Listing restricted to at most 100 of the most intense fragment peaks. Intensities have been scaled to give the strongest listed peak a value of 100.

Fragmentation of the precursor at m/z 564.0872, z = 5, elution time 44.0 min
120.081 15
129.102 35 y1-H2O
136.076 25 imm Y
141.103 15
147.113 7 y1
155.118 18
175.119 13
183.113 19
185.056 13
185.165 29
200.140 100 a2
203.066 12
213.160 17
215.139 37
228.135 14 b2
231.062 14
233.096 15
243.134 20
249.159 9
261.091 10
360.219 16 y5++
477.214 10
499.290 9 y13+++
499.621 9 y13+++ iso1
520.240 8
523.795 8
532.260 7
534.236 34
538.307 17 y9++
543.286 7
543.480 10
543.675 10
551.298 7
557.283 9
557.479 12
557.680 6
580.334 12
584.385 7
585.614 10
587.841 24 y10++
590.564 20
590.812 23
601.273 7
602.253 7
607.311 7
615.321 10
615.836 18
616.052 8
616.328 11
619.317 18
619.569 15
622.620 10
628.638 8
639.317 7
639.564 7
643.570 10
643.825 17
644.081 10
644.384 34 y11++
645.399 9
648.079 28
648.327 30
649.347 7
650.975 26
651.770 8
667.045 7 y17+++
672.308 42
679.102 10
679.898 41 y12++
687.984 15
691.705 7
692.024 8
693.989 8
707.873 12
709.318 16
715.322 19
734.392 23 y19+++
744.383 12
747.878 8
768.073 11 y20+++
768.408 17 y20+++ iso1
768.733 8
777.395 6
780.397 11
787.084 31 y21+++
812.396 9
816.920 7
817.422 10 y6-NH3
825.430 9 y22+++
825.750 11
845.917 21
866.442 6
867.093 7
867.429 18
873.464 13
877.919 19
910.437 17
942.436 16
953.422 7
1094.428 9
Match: NIDDGTSDRPYSHALVAGIDRYPRK - 0.99
Theoretical neutral mass: 2815.4002 Da; Precursor mass error: -0.2 ppm; Explained intensity: 29%; Backbone bonds with an ion: 13 of 24; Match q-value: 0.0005; Protein match: Large ribosomal subunit protein eL27 (RPL27, P61353); Position in protein: 28-52; Taxon: Homo sapiens; Neutral mass: 2815.400 Da

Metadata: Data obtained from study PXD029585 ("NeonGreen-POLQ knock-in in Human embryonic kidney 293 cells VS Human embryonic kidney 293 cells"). Material from Homo sapiens was analysed. Proteolysis was carried out with trypsin. Which instrument and fragmentation? Orbitrap Exploris 480 and HCD.